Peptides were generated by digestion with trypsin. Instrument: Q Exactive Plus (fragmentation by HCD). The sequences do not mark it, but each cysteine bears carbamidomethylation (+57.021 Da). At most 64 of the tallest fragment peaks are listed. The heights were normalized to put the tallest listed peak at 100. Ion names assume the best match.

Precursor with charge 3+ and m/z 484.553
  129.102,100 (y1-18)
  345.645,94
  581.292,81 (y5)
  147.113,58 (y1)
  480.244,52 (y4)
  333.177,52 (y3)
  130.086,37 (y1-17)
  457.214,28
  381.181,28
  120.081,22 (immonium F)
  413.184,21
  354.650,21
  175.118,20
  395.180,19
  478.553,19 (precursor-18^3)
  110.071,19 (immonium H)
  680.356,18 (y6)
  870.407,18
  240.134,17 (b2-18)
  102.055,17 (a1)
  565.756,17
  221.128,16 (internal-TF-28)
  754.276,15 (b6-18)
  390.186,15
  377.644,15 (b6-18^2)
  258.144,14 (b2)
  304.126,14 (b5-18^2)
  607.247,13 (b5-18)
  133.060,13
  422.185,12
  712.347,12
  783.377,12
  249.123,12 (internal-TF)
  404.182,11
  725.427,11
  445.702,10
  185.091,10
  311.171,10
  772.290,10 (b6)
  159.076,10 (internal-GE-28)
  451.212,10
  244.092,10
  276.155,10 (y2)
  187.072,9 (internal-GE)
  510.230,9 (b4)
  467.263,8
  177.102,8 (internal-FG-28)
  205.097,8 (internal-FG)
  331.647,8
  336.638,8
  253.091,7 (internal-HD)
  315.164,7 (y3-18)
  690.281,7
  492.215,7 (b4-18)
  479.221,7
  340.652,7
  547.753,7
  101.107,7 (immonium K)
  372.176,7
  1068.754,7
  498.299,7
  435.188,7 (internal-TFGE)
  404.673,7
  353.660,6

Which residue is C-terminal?
Lysine (K).

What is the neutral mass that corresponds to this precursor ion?
Mass (neutral) 1450.637 Da, computed as (m/z − 1.00728) × 3.

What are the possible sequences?
EKHDDM(+15.99)VTFGEK, probability 0.99

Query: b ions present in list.
b2, b4 and b6.

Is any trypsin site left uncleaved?
The missed-cleavage count is 1, with no cut after K2.

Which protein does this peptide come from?
Uncharacterized protein (AXG93_4201s1430, A0A176WD93), residues 395 to 406 (other genes whose proteins hold it: 1).

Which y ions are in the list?
y1, y2, y3, y4, y5 and y6.